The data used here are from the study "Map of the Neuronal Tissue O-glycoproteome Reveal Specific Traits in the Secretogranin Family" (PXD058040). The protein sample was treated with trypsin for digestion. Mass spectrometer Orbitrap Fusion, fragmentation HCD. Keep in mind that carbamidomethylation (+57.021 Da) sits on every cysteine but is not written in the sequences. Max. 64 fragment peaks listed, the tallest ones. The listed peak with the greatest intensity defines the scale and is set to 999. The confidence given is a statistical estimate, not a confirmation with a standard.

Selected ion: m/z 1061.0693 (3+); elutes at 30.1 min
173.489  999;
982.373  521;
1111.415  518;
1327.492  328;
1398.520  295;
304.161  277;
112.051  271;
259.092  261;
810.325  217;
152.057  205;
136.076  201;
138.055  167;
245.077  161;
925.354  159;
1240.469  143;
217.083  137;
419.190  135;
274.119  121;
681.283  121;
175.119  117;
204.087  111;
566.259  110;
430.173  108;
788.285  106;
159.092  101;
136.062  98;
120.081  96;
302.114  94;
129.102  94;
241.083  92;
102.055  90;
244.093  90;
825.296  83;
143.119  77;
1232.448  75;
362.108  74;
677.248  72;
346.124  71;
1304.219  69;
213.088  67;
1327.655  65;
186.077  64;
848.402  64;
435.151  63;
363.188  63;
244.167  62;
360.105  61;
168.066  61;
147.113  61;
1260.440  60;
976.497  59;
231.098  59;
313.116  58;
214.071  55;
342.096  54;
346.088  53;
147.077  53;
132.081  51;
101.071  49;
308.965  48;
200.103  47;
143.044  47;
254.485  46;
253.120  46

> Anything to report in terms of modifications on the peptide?
No reportable modification.

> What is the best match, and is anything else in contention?
#1 DWQDDQSDNQSDYSVASEEGDEDFDER: 99%

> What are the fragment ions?
immonium Q at 101.071; immonium E at 102.055; immonium F at 120.081; immonium Y at 136.076; immonium W at 159.092; y1 at 175.119; internal SE at 217.083; internal EE-CO at 231.098; internal EE-H2O at 241.083; internal QD at 244.093; internal DE at 245.077; internal EE at 259.092; a2 at 274.119; b2 at 302.114; y2 at 304.161; internal DED-H2O at 342.096; internal SEE at 346.124; internal DED at 360.105; y3 at 419.190; b3 at 430.173; y4 at 566.259; y5 at 681.283; b6 at 788.285; y6 at 810.325; y7 at 925.354; y8 at 982.373; y9 at 1111.415; b10 at 1232.448; y10 at 1240.469; y11 at 1327.492; y12 at 1398.520

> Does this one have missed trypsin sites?
No missed sites.

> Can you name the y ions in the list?
y1, y2, y3, y4, y5, y6, y7, y8, y9, y10, y11 and y12.